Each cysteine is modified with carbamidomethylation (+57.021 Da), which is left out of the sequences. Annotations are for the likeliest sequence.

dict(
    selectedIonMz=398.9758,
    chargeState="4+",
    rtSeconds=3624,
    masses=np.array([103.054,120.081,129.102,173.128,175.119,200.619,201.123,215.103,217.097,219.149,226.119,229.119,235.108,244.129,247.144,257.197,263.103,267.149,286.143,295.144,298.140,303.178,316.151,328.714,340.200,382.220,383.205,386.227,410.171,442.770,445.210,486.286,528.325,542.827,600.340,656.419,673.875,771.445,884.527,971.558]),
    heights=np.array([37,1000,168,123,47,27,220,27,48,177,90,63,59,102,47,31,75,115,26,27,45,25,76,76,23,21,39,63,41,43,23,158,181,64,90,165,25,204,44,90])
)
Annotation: immonium F (120.08), internal IS-CO (173.13), y1 (175.12), y4++ (200.62), internal IS (201.12), a2 (219.15), internal PAG (226.12), internal DI (229.12), internal FD-CO (235.11), internal DK (244.13), b2 (247.14), internal KK (257.20), internal FD (263.10), internal FF-CO (267.15), internal FF (295.14), internal DIS-H2O (298.14), y3 (303.18), internal DIS (316.15), y6++ (328.71), y4-H2O (382.22), y4-NH3 (383.21), y7++ (386.23), internal FFD (410.17), y8++ (442.77), y9++ (486.29), y5 (528.33), y10++ (542.83), y11++ (600.34), y6 (656.42), y12++ (673.88), y7 (771.45), y8 (884.53), y9 (971.56)
Leading candidate: VFFDISIDKKPAGR
Confidence: firm, 99%
Molecular formula: C74H117N19O20 | Calculated mass: 1591.8722 Da | Precursor error: +1.2 ppm | Intensity explained: 91% | Protein: peptidylprolyl isomerase (TGME49_205700, S8F5I7) | Protein positions: 182-195 | Precursor neutral mass: 1591.874 Da | Order not fixed by the main ion series: V1-F2, A12-G13

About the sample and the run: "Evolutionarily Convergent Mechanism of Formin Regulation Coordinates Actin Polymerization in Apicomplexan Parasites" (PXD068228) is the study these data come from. The origin of the sample is Toxoplasma gondii ME49. The study asks how formin 1 (FRM1) in Toxoplasma gondii is positioned at the parasite apex and regulated during the switch from intracellular replication to motility. Proteins bound to beads, likely co-purifying with FRM1, were identified by mass spectrometry; this revealed a complex with a protein methyltransferase. Sample details: strain: ME49; extract: in-gel tryptic digest. Digestion of the proteins employed trypsin. MS/MS acquired on Orbitrap Eclipse.